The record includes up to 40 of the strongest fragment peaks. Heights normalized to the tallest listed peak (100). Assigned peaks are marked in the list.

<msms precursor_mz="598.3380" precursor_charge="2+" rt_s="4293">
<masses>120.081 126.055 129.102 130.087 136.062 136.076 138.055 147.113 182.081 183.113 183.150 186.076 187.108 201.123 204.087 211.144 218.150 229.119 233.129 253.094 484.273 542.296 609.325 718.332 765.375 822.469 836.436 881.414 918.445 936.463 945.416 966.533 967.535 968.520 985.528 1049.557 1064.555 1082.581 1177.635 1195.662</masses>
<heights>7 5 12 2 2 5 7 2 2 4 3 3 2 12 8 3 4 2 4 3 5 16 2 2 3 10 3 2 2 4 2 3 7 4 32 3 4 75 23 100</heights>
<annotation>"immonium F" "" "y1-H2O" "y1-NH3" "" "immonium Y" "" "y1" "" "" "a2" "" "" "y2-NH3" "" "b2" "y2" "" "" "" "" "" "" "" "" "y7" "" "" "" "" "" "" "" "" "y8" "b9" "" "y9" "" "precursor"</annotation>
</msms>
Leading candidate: IPYGMRFIAK
Conf.: 99%
Elemental formula: C57H90N14O12S
Calculated monoisotopic mass: 1194.6583 Da
Precursor error: +2.6 ppm
Cleavages seen: 5 of 9
Protein match: Ras GTPase-activating-like protein IQGAP1 (IQGAP1, P46940)
Residues: 1156-1165
Protein's organism: Homo sapiens
Neutral mass: 1194.661 Da
Order not shown by the fragments: G4-I8

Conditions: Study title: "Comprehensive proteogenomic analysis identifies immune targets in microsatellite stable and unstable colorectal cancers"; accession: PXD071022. Sample: Homo sapiens. Conditions of this sample: material: primary tumor tissue (colon); clinical group: colorectal adenocarcinoma; extract: HLA class I peptides (W6/32 immunoprecipitation). Sample preparation did not include digestion with a protease. The spectra were recorded on Orbitrap Ascend.